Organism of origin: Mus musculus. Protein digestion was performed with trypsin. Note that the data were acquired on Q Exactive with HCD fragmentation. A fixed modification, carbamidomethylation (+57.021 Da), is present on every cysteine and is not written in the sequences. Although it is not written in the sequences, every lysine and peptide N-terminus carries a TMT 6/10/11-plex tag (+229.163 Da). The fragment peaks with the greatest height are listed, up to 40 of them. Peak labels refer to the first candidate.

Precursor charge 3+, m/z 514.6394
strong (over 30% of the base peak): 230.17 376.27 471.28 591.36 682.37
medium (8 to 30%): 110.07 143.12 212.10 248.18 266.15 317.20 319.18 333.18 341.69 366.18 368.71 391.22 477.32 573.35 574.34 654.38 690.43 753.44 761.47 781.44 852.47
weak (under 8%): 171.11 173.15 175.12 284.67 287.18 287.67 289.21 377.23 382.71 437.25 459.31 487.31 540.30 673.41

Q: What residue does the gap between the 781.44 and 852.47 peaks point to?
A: The two peaks differ by 71.03; this matches alanine (A), residue mass 71.04.

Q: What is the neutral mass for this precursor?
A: 1540.896 Da [(m/z − 1.00728) × 3].

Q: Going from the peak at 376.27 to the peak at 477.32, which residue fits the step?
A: A difference of 101.05 is observed; it matches threonine (T), residue mass 101.05.

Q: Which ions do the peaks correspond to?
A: 143.12 (internal-VA-CO) | 171.11 (internal-VA) | 212.10 (internal-PN) | 230.17 (cleaved tag) | 287.18 (y3-H2O²⁺) | 287.67 (y3-NH3²⁺) | 289.21 (a1) | 317.20 (b1) | 366.18 (internal-PGPN) | 376.27 (y1) | 459.31 (y2-H2O) | 471.28 (b3) | 477.32 (y2) | 573.35 (y3-H2O) | 574.34 (y3-NH3) | 591.36 (y3) | 654.38 (a5) | 673.41 (y4-NH3) | 682.37 (b5) | 690.43 (y4) | 753.44 (a6) | 761.47 (y5) | 781.44 (b6) | 852.47 (b7)

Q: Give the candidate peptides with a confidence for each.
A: SPGPNVAVNTK 0.99

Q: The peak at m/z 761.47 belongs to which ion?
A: The m/z 761.47 peak is y5, meaning the last 5 residues (AVNTK), charge 1+.

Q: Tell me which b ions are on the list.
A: b1, b3, b5, b6 and b7.

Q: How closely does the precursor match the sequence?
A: The calculated m/z equals 514.6399; accordingly, the error equals -1.0 ppm.